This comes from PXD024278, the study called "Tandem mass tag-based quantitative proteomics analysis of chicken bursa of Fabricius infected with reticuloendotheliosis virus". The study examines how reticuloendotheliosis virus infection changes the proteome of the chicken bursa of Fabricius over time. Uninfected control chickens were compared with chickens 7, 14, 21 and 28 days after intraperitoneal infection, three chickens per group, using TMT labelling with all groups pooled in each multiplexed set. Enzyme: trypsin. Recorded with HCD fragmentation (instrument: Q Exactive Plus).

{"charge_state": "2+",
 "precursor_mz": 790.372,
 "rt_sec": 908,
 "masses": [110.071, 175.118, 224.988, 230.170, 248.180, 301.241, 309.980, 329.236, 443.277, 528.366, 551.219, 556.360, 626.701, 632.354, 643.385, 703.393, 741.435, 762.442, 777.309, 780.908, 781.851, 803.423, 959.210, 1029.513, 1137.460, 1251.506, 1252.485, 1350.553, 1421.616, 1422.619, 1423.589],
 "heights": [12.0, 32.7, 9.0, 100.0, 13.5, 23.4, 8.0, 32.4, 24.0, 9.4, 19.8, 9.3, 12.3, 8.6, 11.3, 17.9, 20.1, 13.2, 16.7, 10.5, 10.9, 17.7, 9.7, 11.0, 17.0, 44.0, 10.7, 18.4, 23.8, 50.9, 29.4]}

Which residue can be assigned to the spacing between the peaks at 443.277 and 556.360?
The gap equals 113.083 and corresponds to leucine or isoleucine (L/I), which has a residue mass of 113.084.

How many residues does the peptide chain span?
It contains 11 residues.

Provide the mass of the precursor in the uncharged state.
1578.729 Da. Working: subtract the proton mass 1.00728 from the m/z, then multiply by 2.

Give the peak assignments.
175.118 y1 +R
551.219 y4 +C[+57.0215]SE
777.309 y6 +PE
1137.460 y9 +ISC[+57.0215]
1251.506 y10 +N
329.236 b1 +[+229.1629]-V
443.277 b2 +N
556.360 b3 +I
643.385 b4 +S
803.423 b5 +C[+57.0215]
1029.513 b7 +PE
301.241 a1
528.366 a3
781.851 p-17(2+)
230.170 tag ion

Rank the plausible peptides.
[+229.1629]-VNISC[+57.0215]PEC[+57.0215]SER
Probability: 99%